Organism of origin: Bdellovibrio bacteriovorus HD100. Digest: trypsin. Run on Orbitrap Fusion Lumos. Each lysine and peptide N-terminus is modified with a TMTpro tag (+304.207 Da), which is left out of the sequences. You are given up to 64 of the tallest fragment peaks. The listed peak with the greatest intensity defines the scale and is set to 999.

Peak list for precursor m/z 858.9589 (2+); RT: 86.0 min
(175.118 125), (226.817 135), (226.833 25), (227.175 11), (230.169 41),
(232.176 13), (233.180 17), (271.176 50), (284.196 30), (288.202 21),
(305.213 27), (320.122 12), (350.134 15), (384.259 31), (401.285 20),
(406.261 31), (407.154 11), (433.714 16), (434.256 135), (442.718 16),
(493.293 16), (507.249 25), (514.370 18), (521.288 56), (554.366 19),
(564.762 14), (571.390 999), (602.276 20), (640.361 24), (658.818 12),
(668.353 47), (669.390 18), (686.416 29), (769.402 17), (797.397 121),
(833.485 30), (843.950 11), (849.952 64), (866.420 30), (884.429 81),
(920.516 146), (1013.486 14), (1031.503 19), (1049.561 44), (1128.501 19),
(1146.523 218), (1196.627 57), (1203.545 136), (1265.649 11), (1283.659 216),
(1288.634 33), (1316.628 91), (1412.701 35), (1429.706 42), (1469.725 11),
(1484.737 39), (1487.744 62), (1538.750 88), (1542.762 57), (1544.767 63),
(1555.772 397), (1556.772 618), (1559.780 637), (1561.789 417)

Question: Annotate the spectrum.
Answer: 175.118 -> y1, 227.175 -> int LL, 271.176 -> y2-NH3, 284.196 -> int GLL, 288.202 -> y2, 305.213 -> whole tag, 320.122 -> int FDG, 350.134 -> int SFD, 384.259 -> y3-NH3, 401.285 -> y3, 406.261 -> a1, 407.154 -> int SFDG, 434.256 -> b1, 493.293 -> a2, 514.370 -> y4, 521.288 -> b2, 554.366 -> y5-NH3, 571.390 -> y5, 640.361 -> a3, 668.353 -> b3, 669.390 -> y6-NH3, 686.416 -> y6, 769.402 -> a4, 797.397 -> b4, 833.485 -> y7, 849.952 -> precursor-H2O++, 866.420 -> b5-H2O, 884.429 -> b5, 920.516 -> y8, 1013.486 -> b6-H2O, 1031.503 -> b6, 1049.561 -> y9, 1146.523 -> b7, 1196.627 -> y10, 1203.545 -> b8, 1265.649 -> y11-H2O, 1283.659 -> y11, 1288.634 -> a9, 1316.628 -> b9, 1429.706 -> b10

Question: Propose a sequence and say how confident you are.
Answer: ESFESFDGLLLR [near certain, 99%]